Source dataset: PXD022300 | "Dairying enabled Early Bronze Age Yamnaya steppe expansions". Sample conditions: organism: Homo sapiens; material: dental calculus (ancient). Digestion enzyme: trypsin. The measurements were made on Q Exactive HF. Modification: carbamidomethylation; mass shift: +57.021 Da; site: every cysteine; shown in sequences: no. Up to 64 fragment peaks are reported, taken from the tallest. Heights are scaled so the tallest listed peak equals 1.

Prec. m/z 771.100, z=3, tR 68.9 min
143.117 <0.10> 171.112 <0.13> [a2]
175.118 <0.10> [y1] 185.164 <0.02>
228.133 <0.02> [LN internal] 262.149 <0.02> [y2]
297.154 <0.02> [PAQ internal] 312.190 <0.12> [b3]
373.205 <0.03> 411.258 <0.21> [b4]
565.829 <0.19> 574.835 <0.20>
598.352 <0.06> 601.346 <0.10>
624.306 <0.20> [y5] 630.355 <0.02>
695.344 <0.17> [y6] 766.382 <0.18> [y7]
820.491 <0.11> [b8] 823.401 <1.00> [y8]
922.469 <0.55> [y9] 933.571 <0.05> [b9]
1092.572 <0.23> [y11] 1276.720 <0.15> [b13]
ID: TPIVPAQLLNTAGIVGAAYQASR
Confidence in the match: 0.99
Modified residues: none
Chemical formula: C103H171N29O31
Monoisotopic mass: 2310.2696 Da
Share of listed intensity explained: 82%
Precursor neutral mass: 2310.278 Da